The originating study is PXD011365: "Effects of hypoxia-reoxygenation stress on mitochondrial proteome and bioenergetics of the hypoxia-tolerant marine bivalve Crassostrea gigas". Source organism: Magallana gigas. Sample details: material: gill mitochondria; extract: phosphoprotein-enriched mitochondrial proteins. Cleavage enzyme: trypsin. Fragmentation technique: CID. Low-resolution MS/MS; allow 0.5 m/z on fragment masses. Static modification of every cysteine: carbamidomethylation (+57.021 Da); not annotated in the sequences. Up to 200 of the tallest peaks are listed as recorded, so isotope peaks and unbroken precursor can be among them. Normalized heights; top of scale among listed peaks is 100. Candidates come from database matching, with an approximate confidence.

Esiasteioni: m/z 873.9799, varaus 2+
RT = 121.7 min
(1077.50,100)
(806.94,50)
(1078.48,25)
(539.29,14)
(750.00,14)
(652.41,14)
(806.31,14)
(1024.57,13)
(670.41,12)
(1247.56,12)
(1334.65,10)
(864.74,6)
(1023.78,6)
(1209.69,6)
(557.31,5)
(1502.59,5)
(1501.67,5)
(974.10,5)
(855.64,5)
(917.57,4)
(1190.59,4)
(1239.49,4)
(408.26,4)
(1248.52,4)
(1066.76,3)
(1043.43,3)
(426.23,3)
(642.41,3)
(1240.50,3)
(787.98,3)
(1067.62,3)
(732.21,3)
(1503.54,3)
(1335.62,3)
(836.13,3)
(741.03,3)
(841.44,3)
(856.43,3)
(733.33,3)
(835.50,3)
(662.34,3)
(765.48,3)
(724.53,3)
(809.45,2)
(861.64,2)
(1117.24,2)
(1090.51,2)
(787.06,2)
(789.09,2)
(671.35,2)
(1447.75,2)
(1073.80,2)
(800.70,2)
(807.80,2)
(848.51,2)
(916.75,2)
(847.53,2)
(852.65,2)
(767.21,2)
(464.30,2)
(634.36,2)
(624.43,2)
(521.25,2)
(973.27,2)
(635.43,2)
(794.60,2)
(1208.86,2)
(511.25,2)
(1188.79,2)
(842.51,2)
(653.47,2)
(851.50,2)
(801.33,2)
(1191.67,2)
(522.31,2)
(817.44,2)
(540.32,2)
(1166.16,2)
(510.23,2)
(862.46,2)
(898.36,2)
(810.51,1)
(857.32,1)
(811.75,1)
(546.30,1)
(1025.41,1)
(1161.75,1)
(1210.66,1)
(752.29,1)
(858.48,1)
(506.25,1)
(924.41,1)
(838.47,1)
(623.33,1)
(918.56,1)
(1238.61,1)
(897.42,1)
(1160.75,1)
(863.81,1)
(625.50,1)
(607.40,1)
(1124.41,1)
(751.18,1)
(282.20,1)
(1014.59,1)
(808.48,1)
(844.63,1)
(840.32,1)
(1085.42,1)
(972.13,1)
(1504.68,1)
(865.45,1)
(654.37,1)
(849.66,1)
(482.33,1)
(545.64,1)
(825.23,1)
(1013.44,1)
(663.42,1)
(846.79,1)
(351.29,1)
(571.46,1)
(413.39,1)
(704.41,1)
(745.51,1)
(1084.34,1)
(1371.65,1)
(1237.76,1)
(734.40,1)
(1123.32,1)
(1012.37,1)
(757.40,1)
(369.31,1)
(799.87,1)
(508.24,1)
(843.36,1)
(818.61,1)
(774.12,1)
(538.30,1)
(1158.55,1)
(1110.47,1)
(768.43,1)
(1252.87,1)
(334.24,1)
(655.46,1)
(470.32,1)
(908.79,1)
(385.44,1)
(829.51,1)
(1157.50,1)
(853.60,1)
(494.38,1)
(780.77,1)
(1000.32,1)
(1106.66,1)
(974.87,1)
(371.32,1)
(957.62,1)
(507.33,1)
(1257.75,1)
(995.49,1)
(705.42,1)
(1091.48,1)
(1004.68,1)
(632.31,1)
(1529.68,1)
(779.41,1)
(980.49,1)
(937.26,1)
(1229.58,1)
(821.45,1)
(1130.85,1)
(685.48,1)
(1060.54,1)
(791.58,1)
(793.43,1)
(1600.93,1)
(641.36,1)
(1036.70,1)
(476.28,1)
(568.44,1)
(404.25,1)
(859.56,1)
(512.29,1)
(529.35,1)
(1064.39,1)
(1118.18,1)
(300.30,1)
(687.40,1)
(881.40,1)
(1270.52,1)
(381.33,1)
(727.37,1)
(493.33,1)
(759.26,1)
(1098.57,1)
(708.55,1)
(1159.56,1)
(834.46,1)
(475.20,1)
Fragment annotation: y9 at 1077.50 | y10 +I at 1190.59 | y11 +G at 1247.56 | y12 +S at 1334.65 | y13 +L at 1447.75 | y13^2 at 724.53 | b6 at 557.31 | b7 +I at 670.41 | b6-H2O at 539.29 | b7-H2O at 652.41 | b9-H2O at 848.51 | a7 at 642.41 | a12 at 1209.69 | b6-H2O M+1 at 540.32 | b7-H2O M+1 at 653.47 | b7 M+1 at 671.35 | b9-H2O M+1 at 849.66 | y9 M+1 at 1078.48 | y10 M+1 at 1191.67 | y11 M+1 at 1248.52 | y12 M+1 at 1335.62
ID: ISVLSGIPVEEIEYAK [near certain]
Mods: none | Formula: C80H131N17O26 | Share of listed intensity explained: 38% | Bonds covered: 5 of 15 | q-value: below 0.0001 | Observed mass: 1745.945 Da